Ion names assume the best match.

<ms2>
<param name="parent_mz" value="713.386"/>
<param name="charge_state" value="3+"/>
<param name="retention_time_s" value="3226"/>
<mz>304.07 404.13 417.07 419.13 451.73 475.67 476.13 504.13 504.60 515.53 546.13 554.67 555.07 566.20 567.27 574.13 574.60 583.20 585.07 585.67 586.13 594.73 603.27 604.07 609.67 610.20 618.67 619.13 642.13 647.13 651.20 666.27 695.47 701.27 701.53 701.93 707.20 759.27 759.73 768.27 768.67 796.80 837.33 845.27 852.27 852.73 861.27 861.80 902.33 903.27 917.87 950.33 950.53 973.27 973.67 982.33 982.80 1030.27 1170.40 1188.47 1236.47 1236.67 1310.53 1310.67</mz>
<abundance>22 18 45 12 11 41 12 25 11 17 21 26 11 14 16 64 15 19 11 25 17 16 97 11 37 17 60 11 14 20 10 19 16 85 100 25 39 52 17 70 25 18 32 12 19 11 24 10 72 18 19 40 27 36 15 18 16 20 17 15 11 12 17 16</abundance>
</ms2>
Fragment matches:
304.07	y2+
417.07	y3+
546.13	y4+
603.27	y5+
845.27	y6+
902.33	y7+
451.73	y7++
973.27	y8+
1030.27	y9+
515.53	y9++
566.20	y10++
1188.47	y11+
594.73	y11++
651.20	y12++
404.13	b1+
567.27	b2+
666.27	b3+
837.33	b5+
950.33	b6+
475.67	b6++
554.67	b8++
583.20	b9++
1236.67	b10+
618.67	b10++
647.13	b11++
768.27	b12++
796.80	b13++
861.27	b14++
917.87	b15++
982.33	b16++
1170.40	y11-H2O+
585.67	y11-H2O++
574.13	b9-H2O++
609.67	b10-H2O++
759.27	b12-H2O++
707.20	parent-H2O+++
604.07	y5+ isotope
903.27	y7+ isotope
First choice: [TMTpro]-VYVGNLGTGAGK[Glutaryl]GELER, 90%
Monoisotopic mass: 2137.1340 Da
Explained intensity: 67%
Bonds covered: 15 of 16
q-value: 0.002
Protein: Serine/arginine-rich splicing factor 7 (SRSF7, Q16629)
Protein's organism: Homo sapiens
Stretches of unproven order: G4-N5

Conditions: Sample origin: Homo sapiens. Sample details: material: pluripotent stem cell chromatin; extract: anti-PCGF3+5 chromatin immunoprecipitation (RIME). Digestion of the proteins employed trypsin. MS2 spectra: CID, acquired on Orbitrap Fusion Lumos. Fragments were measured at unit resolution, so match them within 0.5 m/z.